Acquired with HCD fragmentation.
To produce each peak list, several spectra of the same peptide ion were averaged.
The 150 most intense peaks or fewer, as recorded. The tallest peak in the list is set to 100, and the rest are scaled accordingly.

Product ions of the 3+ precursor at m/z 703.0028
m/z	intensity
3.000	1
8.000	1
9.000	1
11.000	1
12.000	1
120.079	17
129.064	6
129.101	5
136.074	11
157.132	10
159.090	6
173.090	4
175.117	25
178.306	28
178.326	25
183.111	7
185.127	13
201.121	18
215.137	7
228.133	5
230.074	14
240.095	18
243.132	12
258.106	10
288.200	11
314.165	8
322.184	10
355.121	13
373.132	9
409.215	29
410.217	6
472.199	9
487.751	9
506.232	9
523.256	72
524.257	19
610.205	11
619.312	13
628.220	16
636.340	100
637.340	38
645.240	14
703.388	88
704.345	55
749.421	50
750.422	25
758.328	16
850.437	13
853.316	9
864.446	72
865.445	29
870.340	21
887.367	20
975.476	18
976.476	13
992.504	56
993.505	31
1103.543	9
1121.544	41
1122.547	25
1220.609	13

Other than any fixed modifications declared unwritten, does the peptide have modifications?
No reportable modification.

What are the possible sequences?
DNNETALEVEQDILNSFR
Assignment confidence: secure, 99%

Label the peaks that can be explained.
y5+ at 636.340; y4+ at 523.256; y7+ at 864.446; y8+ at 992.504; y6+ at 749.421; y9+ at 1121.544; y5+ isotope at 637.340; y8+ isotope at 993.505; y3+ at 409.215; y7+ isotope at 865.445; y1+ at 175.117; y6+ isotope at 750.422; y9+ isotope at 1122.547; b8-NH3+ at 870.340; b8+ at 887.367; y4+ isotope at 524.257; int. EQ-H2O at 240.095; y8-NH3+ at 975.476; Imm-F at 120.079; b7+ at 758.328; b2+ at 230.074; b6+ at 645.240; int. EQD-H2O at 355.121; int. AL at 185.127; y10+ at 1220.609; y8-NH3+ isotope at 976.476; y5-NH3+ at 619.312; int. LE at 243.132; y2+ at 322.184; int. EQ at 258.106; int. AL-CO at 157.132; y8-H2O++ at 487.751; y4-NH3+ at 506.232; int. VEQD at 472.199; y9-H2O+ at 1103.543; int. EQD at 373.132; int. ALE at 314.165; int. LE-CO at 215.137; y3+ isotope at 410.217; int. LN at 228.133; int. TA at 173.090